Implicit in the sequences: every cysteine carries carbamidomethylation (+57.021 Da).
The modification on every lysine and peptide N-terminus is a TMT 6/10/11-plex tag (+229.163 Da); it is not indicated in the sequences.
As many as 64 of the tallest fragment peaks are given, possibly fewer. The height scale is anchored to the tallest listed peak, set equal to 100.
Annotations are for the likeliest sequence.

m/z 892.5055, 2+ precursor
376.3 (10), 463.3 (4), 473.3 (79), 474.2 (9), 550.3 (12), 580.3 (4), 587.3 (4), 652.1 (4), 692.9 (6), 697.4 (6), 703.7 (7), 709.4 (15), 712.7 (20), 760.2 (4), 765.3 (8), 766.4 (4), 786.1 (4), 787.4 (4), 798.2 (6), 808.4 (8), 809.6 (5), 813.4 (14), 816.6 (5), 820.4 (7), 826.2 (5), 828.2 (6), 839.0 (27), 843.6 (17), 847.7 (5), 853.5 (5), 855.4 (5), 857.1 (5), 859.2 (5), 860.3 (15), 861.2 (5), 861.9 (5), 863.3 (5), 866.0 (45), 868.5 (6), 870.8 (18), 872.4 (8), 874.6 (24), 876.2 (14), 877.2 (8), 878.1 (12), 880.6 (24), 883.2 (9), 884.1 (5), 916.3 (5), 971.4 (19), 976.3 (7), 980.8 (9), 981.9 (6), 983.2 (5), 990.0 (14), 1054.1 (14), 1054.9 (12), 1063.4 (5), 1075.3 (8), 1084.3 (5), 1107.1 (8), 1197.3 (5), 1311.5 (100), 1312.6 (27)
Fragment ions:
m/z 376.3: y1 +K
m/z 473.3: y2 +P
m/z 813.4: y5 +PQD
m/z 976.3: y6 +Y
m/z 692.9: y10++
m/z 709.4: b5
m/z 808.4: b6 +V
m/z 971.4: b7 +Y
m/z 1311.5: b10 +PQD
m/z 474.2: y2 iso1
m/z 1312.6: b10 iso1
Likeliest peptide: LGPPDVYPQDPK
Confidence: 0.99
PTMs: only the fixed ones
Monoisotopic mass: 1782.9922 Da
Matched intensity: 38%
Backbone bonds with an ion: 6 of 11
Stretches of unproven order: L1-G2, P3-D5, P8-D10

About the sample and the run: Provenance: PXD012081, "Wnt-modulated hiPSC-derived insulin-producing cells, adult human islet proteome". Sample: Homo sapiens. Conditions of this sample: run type: fraction series; material: hiPSC-derived pancreatic endocrine cells and adult pancreatic islets (mixed in TMT pool); extract: basic pH reversed-phase peptide fraction. The digesting enzyme was trypsin. Acquisition: CID on Orbitrap Fusion. Expect fragment mass errors of up to 0.5 m/z.